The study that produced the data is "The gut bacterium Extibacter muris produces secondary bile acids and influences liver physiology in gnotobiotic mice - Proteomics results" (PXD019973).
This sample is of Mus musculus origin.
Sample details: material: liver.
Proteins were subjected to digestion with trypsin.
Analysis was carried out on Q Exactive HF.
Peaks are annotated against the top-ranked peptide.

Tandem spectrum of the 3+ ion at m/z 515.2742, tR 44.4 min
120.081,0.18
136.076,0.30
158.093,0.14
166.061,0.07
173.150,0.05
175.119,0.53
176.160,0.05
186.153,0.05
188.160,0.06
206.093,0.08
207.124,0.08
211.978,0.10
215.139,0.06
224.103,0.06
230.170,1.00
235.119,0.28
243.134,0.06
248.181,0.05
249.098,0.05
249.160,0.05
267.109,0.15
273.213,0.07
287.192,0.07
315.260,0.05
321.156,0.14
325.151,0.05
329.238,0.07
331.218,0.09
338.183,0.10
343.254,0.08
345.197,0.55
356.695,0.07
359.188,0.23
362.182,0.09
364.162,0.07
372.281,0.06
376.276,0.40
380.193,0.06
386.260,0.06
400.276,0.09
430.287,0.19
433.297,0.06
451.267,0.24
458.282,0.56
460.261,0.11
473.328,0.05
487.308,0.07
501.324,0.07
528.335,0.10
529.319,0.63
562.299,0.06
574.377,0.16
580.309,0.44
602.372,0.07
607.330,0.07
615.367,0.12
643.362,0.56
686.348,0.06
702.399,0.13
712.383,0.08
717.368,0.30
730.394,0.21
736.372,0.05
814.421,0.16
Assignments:
imm Y 136.08
y1-NH3 158.09
y1 175.12
int. PH-CO 207.12
int. EL-CO 215.14
cleaved tag 230.17
int. PH 235.12
int. EL 243.13
int. HE-H2O 249.10
int. HE 267.11
y2-NH3 321.16
y2 338.18
b1 345.20
y5^2+ 359.19
int. HEL-H2O 362.18
int. PHE 364.16
int. HEL 380.19
a2 430.29
y3 451.27
b2 458.28
a3 501.32
b3 529.32
y4-H2O 562.30
y4 580.31
a4 615.37
b4 643.36
a5 702.40
b5-H2O 712.38
y5 717.37
b5 730.39
y6 814.42
Proposed peptide: [+229.1629]-DIANSPHELYR
Confidence: very strong
Alternative assignments: -
Mods: a TMT 6/10/11-plex tag on the N-terminus
Theoretical neutral mass: 1542.7993 Da
Explained intensity: 73%
Backbone bonds with an ion: 10 of 10
Organism: Mus musculus
Measured neutral mass: 1542.801 Da
Residues whose order the peaks leave open: none